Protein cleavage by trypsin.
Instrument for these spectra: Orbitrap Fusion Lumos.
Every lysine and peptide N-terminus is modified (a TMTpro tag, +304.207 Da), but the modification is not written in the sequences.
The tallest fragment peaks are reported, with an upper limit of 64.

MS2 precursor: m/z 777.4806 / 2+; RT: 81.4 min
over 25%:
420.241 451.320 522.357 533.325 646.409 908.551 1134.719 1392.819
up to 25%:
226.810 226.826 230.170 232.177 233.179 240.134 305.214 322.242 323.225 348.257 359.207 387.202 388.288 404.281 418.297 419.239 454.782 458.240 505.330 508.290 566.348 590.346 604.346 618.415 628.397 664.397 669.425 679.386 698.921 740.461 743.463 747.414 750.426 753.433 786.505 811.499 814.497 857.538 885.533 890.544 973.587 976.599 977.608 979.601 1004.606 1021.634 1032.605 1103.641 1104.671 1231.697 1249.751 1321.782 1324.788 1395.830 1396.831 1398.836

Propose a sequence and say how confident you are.
N(deam)LLPAAFAK (0.99)

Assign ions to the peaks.
240.13: int. PAA, 305.21: intact tag, 387.20: int. PAAF, 420.24: b1, 451.32: y1, 454.78: y6^2, 458.24: int. PAAFA, 505.33: a2, 522.36: y2, 533.33: b2, 618.42: a3, 628.40: b3-18, 646.41: b3, 669.43: y3, 740.46: y4, 743.46: b4, 786.51: a5, 811.50: y5, 814.50: b5, 857.54: a6, 885.53: b6, 908.55: y6, 1004.61: y7-17, 1021.63: y7, 1032.61: b7, 1103.64: b8, 1134.72: y8